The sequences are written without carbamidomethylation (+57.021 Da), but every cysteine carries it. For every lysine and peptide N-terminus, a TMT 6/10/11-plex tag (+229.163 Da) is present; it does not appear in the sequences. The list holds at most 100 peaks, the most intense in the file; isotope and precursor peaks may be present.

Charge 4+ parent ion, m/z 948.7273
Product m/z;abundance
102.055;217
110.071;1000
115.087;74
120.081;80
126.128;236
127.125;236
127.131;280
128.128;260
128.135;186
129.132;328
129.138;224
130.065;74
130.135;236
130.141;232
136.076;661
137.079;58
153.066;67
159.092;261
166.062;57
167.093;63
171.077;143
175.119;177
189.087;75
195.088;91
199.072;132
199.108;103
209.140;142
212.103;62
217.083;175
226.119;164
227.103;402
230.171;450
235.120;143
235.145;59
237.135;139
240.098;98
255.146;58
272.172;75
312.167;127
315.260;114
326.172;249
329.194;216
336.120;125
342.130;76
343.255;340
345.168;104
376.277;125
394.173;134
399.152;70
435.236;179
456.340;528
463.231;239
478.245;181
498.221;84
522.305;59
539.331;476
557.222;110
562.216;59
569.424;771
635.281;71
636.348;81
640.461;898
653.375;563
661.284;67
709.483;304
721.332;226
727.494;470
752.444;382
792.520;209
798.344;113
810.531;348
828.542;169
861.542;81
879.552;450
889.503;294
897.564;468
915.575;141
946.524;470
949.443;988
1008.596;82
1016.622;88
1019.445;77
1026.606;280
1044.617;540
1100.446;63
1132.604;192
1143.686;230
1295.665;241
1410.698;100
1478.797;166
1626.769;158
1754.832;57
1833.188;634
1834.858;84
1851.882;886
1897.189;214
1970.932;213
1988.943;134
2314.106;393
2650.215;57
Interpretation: LLLASTSEVYGDPEVHPQSEDYWGHVNPIGPR 0.99
Modifications: only the fixed ones
Formula: C168[13C]4H256N43[15N]O53
Precursor mass error: +0.2 ppm
Bond coverage: 25 of 31
Protein: UDP-glucuronic acid decarboxylase 1 (UXS1, Q8NBZ7)
Organism: Homo sapiens
Precursor neutral mass: 3790.880 Da
Order not shown by the fragments: Y10-D12, P13-V15, S19-E20, P28-I29
Fragment annotation: Imm-E (102.06) | Imm-H (110.07) | tag reporter (126.13) | tag reporter (127.13) | tag reporter (127.13) | tag reporter (128.13) | tag reporter (128.14) | tag reporter (129.13) | tag reporter (129.14) | tag reporter (130.14) | tag reporter (130.14) | Imm-Y (136.08) | Imm-Y iso1 (137.08) | Imm-W (159.09) | internal-GH-CO (167.09) | internal-ST-H2O (171.08) | y1 (175.12) | internal-ST (189.09) | internal-GH (195.09) | internal-SE-H2O (199.07) | internal-PE-CO (199.11) | internal-VH-CO (209.14) | internal-NP (212.10) | internal-SE (217.08) | internal-PQ (226.12) | internal-PE (227.10) | cleaved tag (230.17) | internal-HP (235.12) | internal-VH (237.14) | y2-NH3 (255.15) | y2 (272.17) | y3-NH3 (312.17) | a1 (315.26) | internal-PEV (326.17) | y3 (329.19) | internal-YGD (336.12) | internal-DPE (342.13) | b1 (343.26) | internal-GDPE (399.15) | b2 (456.34) | internal-PEVH (463.23) | y5-NH3 (522.31) | y5 (539.33) | internal-PQSED (557.22) | b3 (569.42) | y6-NH3 (636.35) | b4 (640.46) | y6 (653.38) | b5-H2O (709.48) | b5 (727.49) | y7 (752.44) | b6-H2O (810.53) | b6 (828.54) | y8 (889.50) | b7-H2O (897.56) | b7 (915.58) | y9 (946.52) | a8 (1016.62) | b8-H2O (1026.61) | b8 (1044.62) | y10 (1132.60) | b9 (1143.69) | y11 (1295.67) | y12 (1410.70) | b12 (1478.80) | y14 (1626.77) | y15 (1754.83) | y16-NH3 (1834.86) | y16 (1851.88) | y17-H2O (1970.93) | y17 (1988.94) | y20 (2314.11)

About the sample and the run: The sample was obtained from Homo sapiens. Digested with trypsin. Acquired on Q Exactive HF-X. Fragment peaks have been charge-reduced to 1+ wherever their charge could be determined.